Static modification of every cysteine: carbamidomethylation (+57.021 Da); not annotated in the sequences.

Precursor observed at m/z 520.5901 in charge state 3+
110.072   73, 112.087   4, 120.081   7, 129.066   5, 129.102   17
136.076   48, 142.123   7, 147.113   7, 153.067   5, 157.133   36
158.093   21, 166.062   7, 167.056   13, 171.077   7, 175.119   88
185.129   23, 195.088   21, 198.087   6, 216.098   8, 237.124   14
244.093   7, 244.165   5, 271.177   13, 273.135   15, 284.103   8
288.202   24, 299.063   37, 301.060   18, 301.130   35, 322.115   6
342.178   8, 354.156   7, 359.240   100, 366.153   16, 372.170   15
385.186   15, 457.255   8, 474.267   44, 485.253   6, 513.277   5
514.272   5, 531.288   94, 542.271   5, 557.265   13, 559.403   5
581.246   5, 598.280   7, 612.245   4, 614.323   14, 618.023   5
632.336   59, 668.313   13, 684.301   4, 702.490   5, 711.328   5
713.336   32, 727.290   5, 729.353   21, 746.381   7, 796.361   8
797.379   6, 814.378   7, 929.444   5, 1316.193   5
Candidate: LAYHGGNTNTGDALR (prob. 99%)
Monoisotopic mass: 1558.7488 Da | Precursor error: -0.2 ppm | Protein: Collagen alpha-1(XXII) chain (COL22A1, Q8NFW1) | Location: 108-122 | Observed mass: 1558.748 Da
Fragment ions:
  175.119 y1
  288.202 y2
  359.240 y3
  474.267 y4
  531.288 y5
  632.336 y6
  746.381 y7
  185.129 b2
  485.253 b4
  542.271 b5
  713.336 b7
  814.378 b8
  158.093 y1-17
  271.177 y2-17
  513.277 y5-18
  614.323 y6-18
  729.353 y7-17
  598.280 y12-17^2
  157.133 a2
  457.255 a4
  195.088 internal-HG
  198.087 internal-NT-18
  216.098 internal-NT
  244.093 internal-GDA
  273.135 internal-YH-28
  301.130 internal-YH
  366.153 internal-HGGN
  372.170 internal-AYH
  110.072 immonium H
  112.087 immonium R-17
  136.076 immonium Y

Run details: The material is from Homo sapiens. Recorded for this sample: health: Merkel cell carcinoma; material: extracellular vesicles (exosomes) from cell culture; strain: MKL2. Proteolysis was carried out with trypsin. Precursors were fragmented using HCD.